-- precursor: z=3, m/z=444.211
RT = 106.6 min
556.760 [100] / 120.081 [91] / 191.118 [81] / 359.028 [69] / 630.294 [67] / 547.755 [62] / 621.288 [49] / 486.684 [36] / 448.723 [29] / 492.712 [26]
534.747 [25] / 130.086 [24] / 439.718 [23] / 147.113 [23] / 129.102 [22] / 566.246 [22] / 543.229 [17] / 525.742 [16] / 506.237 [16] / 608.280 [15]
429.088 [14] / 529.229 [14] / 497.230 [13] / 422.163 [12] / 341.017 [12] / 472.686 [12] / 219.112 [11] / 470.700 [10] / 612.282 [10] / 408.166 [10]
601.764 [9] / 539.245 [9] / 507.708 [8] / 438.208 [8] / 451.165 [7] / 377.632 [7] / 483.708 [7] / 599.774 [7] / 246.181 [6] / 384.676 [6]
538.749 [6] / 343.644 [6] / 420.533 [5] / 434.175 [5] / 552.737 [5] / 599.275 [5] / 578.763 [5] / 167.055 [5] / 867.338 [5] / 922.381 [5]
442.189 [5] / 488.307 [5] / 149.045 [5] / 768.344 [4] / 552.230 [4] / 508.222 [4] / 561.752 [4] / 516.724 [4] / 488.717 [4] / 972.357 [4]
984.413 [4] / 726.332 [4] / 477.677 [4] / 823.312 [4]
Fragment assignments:
y1 +K: 147.113
y2 +V: 246.181
y4 +EL: 488.307
y6 +AE[Cation:Ca]: 726.332
y8++ +AV: 448.723
y9++ +D: 506.237
y10++ +T: 556.760
y11++ +F: 630.294
y11+++: 420.533
b2 +AF: 219.112
b9: 972.357
y1-H2O: 129.102
y1-NH3: 130.086
y8-H2O++: 439.718
y9-H2O++: 497.230
y10-H2O++: 547.755
y11-H2O++: 621.288
a2: 191.118
parent-H2O+++: 438.208
immonium F: 120.081
Potential peptides:
1. AFTDAVAEELVK with a calcium ion in place of two protons (+37.947 Da) (unlocalised), 0.90
Observed mass: 1329.611 Da

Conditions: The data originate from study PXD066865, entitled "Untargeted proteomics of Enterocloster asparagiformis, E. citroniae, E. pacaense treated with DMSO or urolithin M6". Sample conditions: material: cell lysate; treatment: vehicle (DMSO); time: 4 h. Digestion of the proteins employed trypsin. What were the spectra measured on? Orbitrap Fusion.